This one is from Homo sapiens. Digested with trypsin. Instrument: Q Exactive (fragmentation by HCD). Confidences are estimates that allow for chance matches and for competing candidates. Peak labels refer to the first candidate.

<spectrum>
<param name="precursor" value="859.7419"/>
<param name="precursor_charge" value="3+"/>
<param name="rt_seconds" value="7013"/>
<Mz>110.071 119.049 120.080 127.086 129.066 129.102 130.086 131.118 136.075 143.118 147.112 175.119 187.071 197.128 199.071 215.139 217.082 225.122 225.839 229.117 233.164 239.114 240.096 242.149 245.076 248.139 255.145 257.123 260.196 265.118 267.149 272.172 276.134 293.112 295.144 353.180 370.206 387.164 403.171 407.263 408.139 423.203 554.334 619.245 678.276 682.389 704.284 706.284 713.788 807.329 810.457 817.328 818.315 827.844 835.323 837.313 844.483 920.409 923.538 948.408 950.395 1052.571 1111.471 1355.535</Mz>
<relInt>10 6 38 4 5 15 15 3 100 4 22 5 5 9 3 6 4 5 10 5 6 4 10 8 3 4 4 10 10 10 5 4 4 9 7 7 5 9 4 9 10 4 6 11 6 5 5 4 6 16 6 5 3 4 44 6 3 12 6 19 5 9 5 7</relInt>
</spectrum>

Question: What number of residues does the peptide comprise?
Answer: It contains 21 residues.

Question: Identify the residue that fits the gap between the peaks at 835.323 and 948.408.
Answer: Observed difference: 113.085. Matching residue: leucine or isoleucine (L/I). Residue mass: 113.084.

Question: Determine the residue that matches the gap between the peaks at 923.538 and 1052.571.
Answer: Gap 129.033: glutamate (E), residue mass 129.043.

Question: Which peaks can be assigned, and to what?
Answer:
y(1): 147.112
y(2): 260.196
y(3): 407.263
y(4): 554.334
y(5): 682.389
y(6): 810.457
y(7): 923.538
y(8): 1052.571
b(3): 403.171
b(5): 619.245
b(6): 706.284
b(7): 835.323
b(8): 948.408
b(9): 1111.471
b(11): 1355.535
b(11)^2+: 678.276
b(12)^2+: 713.788
b(14)^2+: 827.844
y(1)-H2O: 129.102
y(1)-NH3: 130.086
b(7)-H2O: 817.328
a(7): 807.329
a(8): 920.409
DA internal: 187.071
TD-H2O internal: 199.071
TD internal: 217.082
VE internal: 229.117
LQ internal: 242.149
ED internal: 245.076
QF-CO internal: 248.139
QQ internal: 257.123
YE-CO internal: 265.118
FF-CO internal: 267.149
QF internal: 276.134
YE internal: 293.112
FF internal: 295.144
LQQ internal: 370.206
YED internal: 408.139
QFF internal: 423.203
Imm-F: 120.080
Imm-Y: 136.075

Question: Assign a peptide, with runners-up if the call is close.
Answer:
  MN(+0.98)RTDSEIYEDAVELQQFFIK (prob. 95%)